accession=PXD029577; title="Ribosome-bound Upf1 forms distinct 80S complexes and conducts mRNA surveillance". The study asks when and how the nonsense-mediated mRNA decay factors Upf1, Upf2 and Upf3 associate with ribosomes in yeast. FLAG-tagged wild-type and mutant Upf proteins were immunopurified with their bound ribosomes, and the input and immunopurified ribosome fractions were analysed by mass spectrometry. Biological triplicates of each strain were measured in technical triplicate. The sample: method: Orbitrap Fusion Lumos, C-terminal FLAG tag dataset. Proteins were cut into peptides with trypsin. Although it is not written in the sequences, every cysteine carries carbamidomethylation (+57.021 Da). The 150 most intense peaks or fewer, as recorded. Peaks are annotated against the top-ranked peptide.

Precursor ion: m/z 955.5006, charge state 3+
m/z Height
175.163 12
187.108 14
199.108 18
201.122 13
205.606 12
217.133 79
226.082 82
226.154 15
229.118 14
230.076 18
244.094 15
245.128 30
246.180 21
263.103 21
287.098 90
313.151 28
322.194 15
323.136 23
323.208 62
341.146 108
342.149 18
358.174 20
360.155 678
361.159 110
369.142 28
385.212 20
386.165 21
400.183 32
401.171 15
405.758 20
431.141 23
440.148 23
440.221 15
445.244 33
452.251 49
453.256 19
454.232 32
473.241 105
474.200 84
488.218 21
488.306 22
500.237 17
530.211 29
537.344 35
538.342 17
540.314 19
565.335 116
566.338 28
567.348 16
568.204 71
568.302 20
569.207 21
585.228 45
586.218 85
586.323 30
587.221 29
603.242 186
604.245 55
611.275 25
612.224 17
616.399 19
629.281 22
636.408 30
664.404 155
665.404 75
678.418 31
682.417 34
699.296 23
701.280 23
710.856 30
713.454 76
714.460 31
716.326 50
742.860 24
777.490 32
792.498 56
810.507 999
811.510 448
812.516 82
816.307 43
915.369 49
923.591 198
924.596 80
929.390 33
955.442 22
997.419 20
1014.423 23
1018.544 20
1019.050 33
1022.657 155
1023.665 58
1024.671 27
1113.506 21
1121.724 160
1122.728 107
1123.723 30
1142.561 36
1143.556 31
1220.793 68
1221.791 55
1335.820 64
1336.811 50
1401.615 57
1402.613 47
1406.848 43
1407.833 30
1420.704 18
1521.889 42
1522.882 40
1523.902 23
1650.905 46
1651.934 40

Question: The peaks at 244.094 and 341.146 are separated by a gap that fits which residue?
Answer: Observed 97.052, residue mass 97.053, matched to proline (P).

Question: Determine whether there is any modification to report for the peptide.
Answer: The answer is yes: acetylation on the N-terminus.

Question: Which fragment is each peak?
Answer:
246.180  y2+
488.306  y4+
616.399  y5+
713.454  y6+
810.507  y7+
405.758  y7++
923.591  y8+
1022.657  y9+
1121.724  y10+
1220.793  y11+
1335.820  y12+
1406.848  y13+
1521.889  y14+
1650.905  y15+
1018.544  y19++
244.094  b2+
341.146  b3+
488.218  b4+
603.242  b5+
716.326  b6+
792.498  y7-H2O+
226.082  b2-H2O+
323.136  b3-H2O+
585.228  b5-H2O+
586.218  b5-NH3+
699.296  b6-NH3+
313.151  a3+
201.122  internal DL-CO
217.133  internal PF-CO
226.154  internal PK
229.118  internal DL
230.076  internal ND
245.128  internal PF
263.103  internal FD
287.098  internal GND
323.208  internal PPK
360.155  internal PFD
386.165  internal GNDV
400.183  internal LGND
431.141  internal EDAD
452.251  internal PPKE
473.241  internal PFDL
474.200  internal NPFD
565.335  internal PPKEI
567.348  internal PKEIV
586.323  internal PFDLL
664.404  internal PPKEIV
342.149  b3+ isotope
361.159  internal PFD isotope
453.256  internal PPKE isotope
566.338  internal PPKEI isotope
587.221  b5-NH3+ isotope
604.245  b5+ isotope
665.404  internal PPKEIV isotope
714.460  y6+ isotope
811.510  y7+ isotope
812.516  y7+ 2nd isotope
924.596  y8+ isotope
1019.050  y19++ isotope
1023.665  y9+ isotope
1024.671  y9+ 2nd isotope
1122.728  y10+ isotope
1123.723  y10+ 2nd isotope
1221.791  y11+ isotope
1522.882  y14+ isotope

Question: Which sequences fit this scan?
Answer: [+42.0106]-SNPFDLLGNDVEDADVVVLPPKEIVK
Confidence: high
Could also be: none close

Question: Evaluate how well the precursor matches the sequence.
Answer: Theoretical m/z = 955.5024, thus error = -1.9 ppm.

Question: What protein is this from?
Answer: Suppressor protein STM1 (STM1, P39015), residues 2 to 27.

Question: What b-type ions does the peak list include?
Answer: b2, b3, b4, b5 and b6.

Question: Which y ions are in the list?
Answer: y2, y4, y5, y6, y7, y8, y9, y10, y11, y12, y13, y14, y15 and y19.